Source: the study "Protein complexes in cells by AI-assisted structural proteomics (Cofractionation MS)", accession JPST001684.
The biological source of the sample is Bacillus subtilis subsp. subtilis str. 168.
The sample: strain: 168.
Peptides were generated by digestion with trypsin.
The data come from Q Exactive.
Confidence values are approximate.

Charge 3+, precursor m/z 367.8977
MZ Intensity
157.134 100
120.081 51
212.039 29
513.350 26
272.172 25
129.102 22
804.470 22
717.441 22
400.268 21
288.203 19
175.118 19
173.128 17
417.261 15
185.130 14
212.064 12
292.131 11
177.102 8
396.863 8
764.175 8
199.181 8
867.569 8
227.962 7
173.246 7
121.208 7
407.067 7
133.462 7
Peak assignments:
157.134,a2
120.081,imm F
513.350,y4
272.172,y2
804.470,y7
717.441,y6
400.268,y3
175.118,y1
185.130,b2
292.131,internal SGF
Likeliest peptide: ALLSGFLKPR, secure
Mass error: +0.6 ppm
Explained intensity: 62%
Bond coverage: 7 of 9
Protein: D-3-phosphoglycerate dehydrogenase (serA, P35136)
Position in protein: 366-375
Species: Bacillus subtilis
Precursor neutral mass: 1100.671 Da